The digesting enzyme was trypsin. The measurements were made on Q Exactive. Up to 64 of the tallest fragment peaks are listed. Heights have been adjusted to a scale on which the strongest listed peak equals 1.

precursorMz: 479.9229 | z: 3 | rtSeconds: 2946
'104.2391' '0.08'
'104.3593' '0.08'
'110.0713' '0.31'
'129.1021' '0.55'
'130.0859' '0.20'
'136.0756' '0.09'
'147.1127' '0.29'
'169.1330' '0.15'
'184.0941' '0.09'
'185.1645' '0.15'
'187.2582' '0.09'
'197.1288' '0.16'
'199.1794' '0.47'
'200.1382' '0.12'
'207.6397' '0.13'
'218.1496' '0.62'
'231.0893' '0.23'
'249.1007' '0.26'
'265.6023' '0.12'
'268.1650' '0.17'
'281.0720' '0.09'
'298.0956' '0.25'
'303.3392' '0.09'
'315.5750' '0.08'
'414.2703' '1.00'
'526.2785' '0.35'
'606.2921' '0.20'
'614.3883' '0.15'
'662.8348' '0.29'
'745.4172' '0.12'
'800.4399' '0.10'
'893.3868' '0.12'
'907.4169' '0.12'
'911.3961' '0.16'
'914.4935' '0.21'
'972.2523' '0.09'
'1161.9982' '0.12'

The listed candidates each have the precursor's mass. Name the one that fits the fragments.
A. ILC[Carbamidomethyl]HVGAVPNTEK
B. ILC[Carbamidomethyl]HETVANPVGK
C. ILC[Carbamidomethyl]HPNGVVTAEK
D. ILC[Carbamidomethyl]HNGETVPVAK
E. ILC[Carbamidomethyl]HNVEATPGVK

Candidate D, ILC[Carbamidomethyl]HNGETVPVAK. Number of matched b and y ions: 5 for A, 5 for B, 5 for C, 10 for D and 6 for E.

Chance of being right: 99%
Annotation: 414.2703 (y4), 218.1496 (y2), 129.1021 (y1-H2O), 199.1794 (a2), 526.2785 (y10²⁺), 110.0713 (imm H), 147.1127 (y1), 662.8348 (y12²⁺), 298.0956 (internal-C[Carbamidomethyl]H), 914.4935 (y9), 606.2921 (y11²⁺), 130.0859 (y1-NH3), 268.1650 (internal-PVA), 197.1288 (internal-VP), 169.1330 (internal-VP-CO), 614.3883 (y6), 207.6397 (y4²⁺), 200.1382 (y2-H2O), 907.4169 (b8-H2O), 800.4399 (y8)